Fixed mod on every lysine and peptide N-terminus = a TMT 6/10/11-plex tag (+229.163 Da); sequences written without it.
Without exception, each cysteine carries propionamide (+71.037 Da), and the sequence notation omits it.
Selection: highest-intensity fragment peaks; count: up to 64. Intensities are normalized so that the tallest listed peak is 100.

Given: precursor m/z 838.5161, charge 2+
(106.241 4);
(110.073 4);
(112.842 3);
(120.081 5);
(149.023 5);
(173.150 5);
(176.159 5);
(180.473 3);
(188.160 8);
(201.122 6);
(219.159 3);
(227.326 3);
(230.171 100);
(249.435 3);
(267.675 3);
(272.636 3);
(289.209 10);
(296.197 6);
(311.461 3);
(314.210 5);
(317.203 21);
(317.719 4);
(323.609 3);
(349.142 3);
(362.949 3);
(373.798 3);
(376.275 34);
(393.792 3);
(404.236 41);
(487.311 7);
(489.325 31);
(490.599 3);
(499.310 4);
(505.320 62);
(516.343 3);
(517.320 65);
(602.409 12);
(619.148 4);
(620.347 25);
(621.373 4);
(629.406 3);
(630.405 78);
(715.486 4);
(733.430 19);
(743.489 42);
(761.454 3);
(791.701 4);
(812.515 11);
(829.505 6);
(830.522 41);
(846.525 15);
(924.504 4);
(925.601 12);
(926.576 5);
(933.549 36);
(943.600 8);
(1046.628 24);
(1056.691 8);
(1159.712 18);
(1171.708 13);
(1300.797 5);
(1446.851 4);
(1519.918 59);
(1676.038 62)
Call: SSILLSLIDEK (prob. 99%)
Formula: C70[13C]8H136N14[15N]2O23; Monoisotopic mass: 1675.0173 Da; Intensity explained: 79%; Backbone bonds with an ion: 10 of 10; Organism: Mus musculus; Neutral mass: 1675.018 Da; Order not shown by the fragments: none
Annotation:
ion	m/z
whole tag	230.171
a1+	289.209
internal-SIL-H2O	296.197
internal-SIL	314.210
b1+	317.203
y1+	376.275
b2+	404.236
y2-H2O+	487.311
a3+	489.325
b3-H2O+	499.310
y2+	505.320
b3+	517.320
a4+	602.409
y3+	620.347
b4+	630.405
y4+	733.430
b5+	743.489
b6-H2O+	812.515
b6+	830.522
b7-H2O+	925.601
y6+	933.549
b7+	943.600
y7+	1046.628
b8+	1056.691
y8+	1159.712
b9+	1171.708
p+	1676.038

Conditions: Species sampled: Mus musculus. Sample details: material: brain myelin; mixed conditions: wild type and FA2H knockout at 6, 13 and 17 months. The proteins had been digested by trypsin. These spectra were measured on LTQ Orbitrap Velos. Charge deconvolution was applied to those fragments whose charge was readable.